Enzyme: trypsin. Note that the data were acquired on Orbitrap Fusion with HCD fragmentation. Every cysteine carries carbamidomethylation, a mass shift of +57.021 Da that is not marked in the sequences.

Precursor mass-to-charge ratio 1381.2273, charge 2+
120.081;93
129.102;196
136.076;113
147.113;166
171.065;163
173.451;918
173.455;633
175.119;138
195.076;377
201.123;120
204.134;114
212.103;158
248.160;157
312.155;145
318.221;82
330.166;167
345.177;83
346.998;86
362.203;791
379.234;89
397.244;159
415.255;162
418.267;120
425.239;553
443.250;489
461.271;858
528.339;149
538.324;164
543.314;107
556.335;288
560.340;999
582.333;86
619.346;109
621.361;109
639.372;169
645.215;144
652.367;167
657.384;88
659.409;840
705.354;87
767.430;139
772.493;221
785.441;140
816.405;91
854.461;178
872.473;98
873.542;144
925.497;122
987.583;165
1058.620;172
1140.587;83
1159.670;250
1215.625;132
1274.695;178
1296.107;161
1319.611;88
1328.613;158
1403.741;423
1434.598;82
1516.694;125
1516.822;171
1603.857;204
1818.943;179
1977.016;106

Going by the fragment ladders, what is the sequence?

The precursor appears at m/z 1381.2273 with charge 2+; its neutral mass is 2760.440 Da.

y ladder as read from the C-terminus, with water plus a proton (19.018) as the base:
y1 147.113: +128.095 = K
y2 248.160: +101.047 = T
y3 362.203: +114.043 = N
y4 461.271: +99.068 = V
y5 560.340: +99.069 = V
y6 659.409: +99.069 = V
y7 772.493: +113.084 = L/I
y8 873.542: +101.049 = T
y9 987.583: +114.041 = N
y10 1058.620: +71.037 = A
y11 1159.670: +101.050 = T
y12 1274.695: +115.025 = D
y13 1403.741: +129.046 = E
y14 1516.822: +113.081 = L/I
y15 1603.857: +87.035 = S
y17 1818.943: +215.086 = a mass that would fit N + T, or Q + S
y19 1977.016: +158.073 = a mass that would fit A + S, or G + T
What is left from the last y ion to MH+: 784.43 = an unassigned stretch

For the b series, read from the N-terminus and start from a proton (1.007):
b(n) 330.166: +329.159 = an unassigned stretch
b(n) 443.250: +113.084 = L/I
b(n) 556.335: +113.085 = L/I
b(n) 657.384: +101.049 = T
b(n) 785.441: +128.057 = Q
b(n) 872.473: +87.032 = S

The complement of y 1818.943 lies 71.04 from b 872.473: A

Together the steps give [329.159 Da]LLTQSA[215.086 Da]SLEDTANTLVVVNTK, with each open stretch written as its mass. Each L may be isoleucine.

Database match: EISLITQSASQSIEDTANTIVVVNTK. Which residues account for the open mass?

EIS weighs 329.159, for the gap of 329.159.
SQ weighs 215.091, for the gap of 215.086.
Its calculated mass is 2760.439 Da, and the precursor gives 2760.440.

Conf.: 0.99
Fragment assignments: 129.102 = y1-H2O, 147.113 = y1, 201.123 = internal IS, 248.160 = y2, 312.155 = b3-H2O, 330.166 = b3, 345.177 = y3-NH3, 362.203 = y3, 415.255 = a4, 425.239 = b4-H2O, 443.250 = b4, 461.271 = y4, 528.339 = a5, 538.324 = b5-H2O, 543.314 = y5-NH3, 556.335 = b5, 560.340 = y5, 639.372 = b6-H2O, 657.384 = b6, 659.409 = y6, 767.430 = b7-H2O, 772.493 = y7, 785.441 = b7, 854.461 = b8-H2O, 872.473 = b8, 873.542 = y8, 925.497 = b9-H2O, 987.583 = y9, 1058.620 = y10, 1140.587 = b11-H2O, 1159.670 = y11, 1274.695 = y12, 1403.741 = y13, 1516.822 = y14, 1603.857 = y15, 1818.943 = y17, 1977.016 = y19